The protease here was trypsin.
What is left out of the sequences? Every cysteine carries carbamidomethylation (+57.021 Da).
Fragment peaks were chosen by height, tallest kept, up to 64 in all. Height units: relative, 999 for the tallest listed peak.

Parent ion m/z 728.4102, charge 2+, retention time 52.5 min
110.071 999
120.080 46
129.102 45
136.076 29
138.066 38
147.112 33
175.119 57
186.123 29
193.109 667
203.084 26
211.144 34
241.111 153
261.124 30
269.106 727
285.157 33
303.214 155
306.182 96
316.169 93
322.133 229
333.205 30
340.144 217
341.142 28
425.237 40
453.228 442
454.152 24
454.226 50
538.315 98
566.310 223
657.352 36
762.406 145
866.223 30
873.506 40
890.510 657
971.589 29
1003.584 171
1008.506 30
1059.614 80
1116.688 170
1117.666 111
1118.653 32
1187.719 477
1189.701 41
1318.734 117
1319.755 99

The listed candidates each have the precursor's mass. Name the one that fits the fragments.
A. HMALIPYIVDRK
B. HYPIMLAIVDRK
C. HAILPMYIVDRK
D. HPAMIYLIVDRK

It is A, HMALIPYIVDRK.

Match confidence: very strong, 99%
Peak identities: 110.071 (imm(H)), 129.102 (y1-H2O+), 136.076 (imm(Y)), 147.112 (y1+), 203.084 (internal-MA), 211.144 (internal-IP), 241.111 (a2+), 261.124 (internal-PY), 269.106 (b2+), 303.214 (y2+), 316.169 (internal-MAL), 322.133 (b3-H2O+), 340.144 (b3+), 341.142 (b3+ isotope), 425.237 (a4+), 453.228 (b4+), 454.226 (b4+ isotope), 538.315 (a5+), 566.310 (b5+), 890.510 (y7+), 1003.584 (y8+), 1116.688 (y9+), 1187.719 (y10+), 1318.734 (y11+), 1319.755 (y11+ isotope)